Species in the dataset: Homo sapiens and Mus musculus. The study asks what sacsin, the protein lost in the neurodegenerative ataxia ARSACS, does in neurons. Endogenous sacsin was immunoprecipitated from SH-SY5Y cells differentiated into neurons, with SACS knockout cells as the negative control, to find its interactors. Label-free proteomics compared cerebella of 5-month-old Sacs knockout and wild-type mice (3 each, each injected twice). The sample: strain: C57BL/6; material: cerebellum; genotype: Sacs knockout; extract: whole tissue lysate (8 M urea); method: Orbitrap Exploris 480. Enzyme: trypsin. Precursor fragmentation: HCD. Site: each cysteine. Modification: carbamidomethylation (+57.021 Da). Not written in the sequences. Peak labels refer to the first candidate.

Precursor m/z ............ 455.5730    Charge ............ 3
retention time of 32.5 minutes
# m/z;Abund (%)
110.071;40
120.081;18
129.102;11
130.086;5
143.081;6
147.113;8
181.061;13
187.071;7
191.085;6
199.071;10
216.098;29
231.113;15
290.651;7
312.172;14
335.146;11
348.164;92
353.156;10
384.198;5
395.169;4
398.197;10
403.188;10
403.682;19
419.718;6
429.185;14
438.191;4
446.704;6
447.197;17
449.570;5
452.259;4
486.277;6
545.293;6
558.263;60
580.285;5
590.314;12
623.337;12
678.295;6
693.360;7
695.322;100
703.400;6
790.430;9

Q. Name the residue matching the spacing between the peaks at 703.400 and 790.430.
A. The gap is 87.030, which matches serine (S), residue mass 87.032.

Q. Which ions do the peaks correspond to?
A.
147.113	y1
590.314	y5
703.400	y6
790.430	y7
452.259	y8++
129.102	y1-H2O
130.086	y1-NH3
558.263	b5-NH3
449.570	prec-H2O+++
120.081	F immonium

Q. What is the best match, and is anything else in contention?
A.
1. QFGELSLGKEEK [99%]

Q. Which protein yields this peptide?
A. Microtubule-associated protein 1A (Map1a, Q9QYR6, Mus musculus), residues 1213 to 1224.